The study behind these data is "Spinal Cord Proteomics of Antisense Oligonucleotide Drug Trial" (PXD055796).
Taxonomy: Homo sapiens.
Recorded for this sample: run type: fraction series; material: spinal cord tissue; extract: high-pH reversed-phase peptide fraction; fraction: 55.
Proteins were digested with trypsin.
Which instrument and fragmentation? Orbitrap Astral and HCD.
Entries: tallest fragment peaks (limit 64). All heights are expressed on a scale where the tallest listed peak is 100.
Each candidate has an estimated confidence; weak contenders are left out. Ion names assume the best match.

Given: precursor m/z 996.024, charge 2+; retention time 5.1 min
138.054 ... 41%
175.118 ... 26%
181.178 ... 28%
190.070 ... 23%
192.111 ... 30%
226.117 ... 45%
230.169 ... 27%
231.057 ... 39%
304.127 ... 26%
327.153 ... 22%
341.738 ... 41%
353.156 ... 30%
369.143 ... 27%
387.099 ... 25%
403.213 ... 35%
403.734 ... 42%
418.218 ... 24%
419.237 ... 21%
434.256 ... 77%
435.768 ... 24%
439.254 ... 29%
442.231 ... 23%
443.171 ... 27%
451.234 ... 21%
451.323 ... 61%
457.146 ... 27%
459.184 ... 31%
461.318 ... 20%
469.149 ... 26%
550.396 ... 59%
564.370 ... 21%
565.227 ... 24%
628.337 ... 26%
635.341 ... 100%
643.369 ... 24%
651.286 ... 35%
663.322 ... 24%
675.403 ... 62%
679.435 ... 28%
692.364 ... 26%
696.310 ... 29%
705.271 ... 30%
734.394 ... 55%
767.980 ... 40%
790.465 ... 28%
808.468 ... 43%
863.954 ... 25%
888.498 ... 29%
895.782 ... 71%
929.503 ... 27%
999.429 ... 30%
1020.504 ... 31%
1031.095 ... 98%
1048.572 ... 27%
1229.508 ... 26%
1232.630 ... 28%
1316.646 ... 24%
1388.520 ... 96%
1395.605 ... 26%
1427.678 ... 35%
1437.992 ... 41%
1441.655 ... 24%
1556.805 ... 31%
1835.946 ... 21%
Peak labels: 434.26 b1, 675.40 b3, 451.32 y1, 550.40 y2, 808.47 y4, 1427.68 y9-NH3, 1020.50 b6, 679.44 y3, 790.47 y4-H2O, 1441.66 b9, 1316.65 y8
Candidate: (tmtpro)-ELQANC(cam)YEEVK(tmtpro)
Estimated confidence: 0.99
Chemical formula: C74[13C]14H141N17[15N]4O28S
Theoretical neutral mass: 1990.0327 Da
Matched intensity: 21%
Backbone bonds with an ion: 7 of 10
From protein: Cofilin-1 (CFL1, P23528)
Taxon: Homo sapiens